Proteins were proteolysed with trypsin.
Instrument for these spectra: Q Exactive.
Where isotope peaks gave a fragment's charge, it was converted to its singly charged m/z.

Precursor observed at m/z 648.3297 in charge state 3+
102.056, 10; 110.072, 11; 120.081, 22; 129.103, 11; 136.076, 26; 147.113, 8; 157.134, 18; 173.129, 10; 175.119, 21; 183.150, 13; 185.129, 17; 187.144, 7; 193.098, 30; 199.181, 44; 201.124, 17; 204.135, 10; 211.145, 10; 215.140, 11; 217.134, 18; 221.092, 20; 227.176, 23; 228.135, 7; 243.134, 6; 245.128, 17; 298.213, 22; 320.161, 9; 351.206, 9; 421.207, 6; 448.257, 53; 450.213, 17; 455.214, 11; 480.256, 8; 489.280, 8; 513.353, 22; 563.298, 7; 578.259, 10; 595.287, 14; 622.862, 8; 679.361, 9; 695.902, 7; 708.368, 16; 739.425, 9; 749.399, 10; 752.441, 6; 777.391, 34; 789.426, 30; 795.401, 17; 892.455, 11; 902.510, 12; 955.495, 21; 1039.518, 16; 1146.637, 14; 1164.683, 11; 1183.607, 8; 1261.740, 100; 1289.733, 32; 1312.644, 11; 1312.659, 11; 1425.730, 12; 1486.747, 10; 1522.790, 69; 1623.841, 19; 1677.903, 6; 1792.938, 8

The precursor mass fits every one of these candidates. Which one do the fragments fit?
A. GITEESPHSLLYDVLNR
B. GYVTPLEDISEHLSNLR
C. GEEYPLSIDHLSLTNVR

Answer B: GYVTPLEDISEHLSNLR. Matching the b and y ions to the spectrum gives 1 for A, 12 for B and 2 for C.

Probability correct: 90%
Fragment ions:
Imm-E: 102.056
Imm-H: 110.072
Imm-Y: 136.076
y(1): 175.119
a(2): 193.098
b(2): 221.092
b(3): 320.161
b(4): 421.207
PLED internal: 455.214
y(4): 489.280
y(6): 739.425
y(8): 955.495
y(10): 1183.607
y(11): 1312.644
y(12): 1425.730
y(13): 1522.790
y(14): 1623.841